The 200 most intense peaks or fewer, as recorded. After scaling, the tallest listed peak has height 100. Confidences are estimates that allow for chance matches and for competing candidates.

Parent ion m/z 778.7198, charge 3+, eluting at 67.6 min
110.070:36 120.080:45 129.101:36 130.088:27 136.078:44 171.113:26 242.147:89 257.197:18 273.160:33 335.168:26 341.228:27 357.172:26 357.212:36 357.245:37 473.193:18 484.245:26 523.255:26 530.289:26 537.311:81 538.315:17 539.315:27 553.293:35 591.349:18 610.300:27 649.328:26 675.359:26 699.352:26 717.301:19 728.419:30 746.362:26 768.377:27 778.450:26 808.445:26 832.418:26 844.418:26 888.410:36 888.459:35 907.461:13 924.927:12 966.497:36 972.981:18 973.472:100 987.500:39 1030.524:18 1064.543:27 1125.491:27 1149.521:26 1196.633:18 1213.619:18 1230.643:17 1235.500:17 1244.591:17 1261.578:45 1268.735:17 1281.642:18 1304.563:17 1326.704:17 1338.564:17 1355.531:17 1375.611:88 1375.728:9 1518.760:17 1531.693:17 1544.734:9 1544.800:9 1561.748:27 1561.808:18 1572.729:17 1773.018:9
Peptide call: GIAFPTSVSVNNC[Carbamidomethyl]VC[Carbamidomethyl]HFSPLK (firm)
Mods: carbamidomethylation on C13 and carbamidomethylation on C15
Formula: C103H160N28O30S2
Calculated monoisotopic mass: 2333.1297 Da
Matched intensity: 34%
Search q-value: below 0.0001
Interpreted peaks: y3 357.245; y5 591.349; y6 728.419; y8 987.500; y10 1261.578; y11 1375.611; y13 1561.748; y16++ 924.927; y17++ 973.472; b2 171.113; b3 242.147; y1-H2O 129.101; y1-NH3 130.088; imm. H 110.070; imm. F 120.080

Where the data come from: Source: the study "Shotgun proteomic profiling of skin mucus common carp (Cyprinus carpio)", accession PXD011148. The sample material stems from Cyprinus carpio. Sample details: material: skin mucus; treatment: Ichthyophthirius multifiliis exposure by cohabitation; time: 9 days post-exposure; group: exposed 9 days. The digest was prepared with trypsin. Instrument | TripleTOF 5600.